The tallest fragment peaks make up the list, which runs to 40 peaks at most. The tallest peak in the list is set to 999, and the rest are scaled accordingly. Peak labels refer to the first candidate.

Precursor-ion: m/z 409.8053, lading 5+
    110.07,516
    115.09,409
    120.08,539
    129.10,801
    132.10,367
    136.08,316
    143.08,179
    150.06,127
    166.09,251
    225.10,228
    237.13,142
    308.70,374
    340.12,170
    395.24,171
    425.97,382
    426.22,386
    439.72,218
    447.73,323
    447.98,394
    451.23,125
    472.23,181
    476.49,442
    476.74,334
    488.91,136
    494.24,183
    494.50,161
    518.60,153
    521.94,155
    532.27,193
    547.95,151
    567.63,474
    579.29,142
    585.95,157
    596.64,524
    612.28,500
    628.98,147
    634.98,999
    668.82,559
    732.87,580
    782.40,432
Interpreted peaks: 110.07 immonium H | 115.09 a2 | 120.08 immonium F | 143.08 b2 | 166.09 y1 | 225.10 int SH | 237.13 int HV | 340.12 int DSH | 451.23 y3 | 488.91 y12 3+ | 521.94 y13 3+ | 532.27 y9 2+ | 567.63 y14 3+ | 579.29 y5 | 596.64 y15 3+ | 612.28 y10 2+ | 634.98 y16 3+ | 668.82 y11 2+ | 732.87 y12 2+ | 782.40 y13 2+
Candidate peptides:
#1 AADSHVKIC[Carbamidomethyl]QRAEGAERF | 0.99
Monoisotopic mass: 2043.9909 Da | Precursor mass error: -0.4 ppm | Matched intensity: 56% | Residues the ladder does not order: Q10-E13, G14-A15, E16-R17

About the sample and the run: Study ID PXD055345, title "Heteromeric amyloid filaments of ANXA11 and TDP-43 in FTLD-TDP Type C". Taxonomy: Homo sapiens. Sample conditions: material: prefrontal cortex, sarkosyl-insoluble filament extract; clinical group: FTLD-TDP type C; extract: sarkosyl-insoluble, chymotrypsin digest; fraction: 2. The protein sample was treated with chymotrypsin for digestion. For these measurements the instrument was Q Exactive Plus and fragmentation was done by HCD.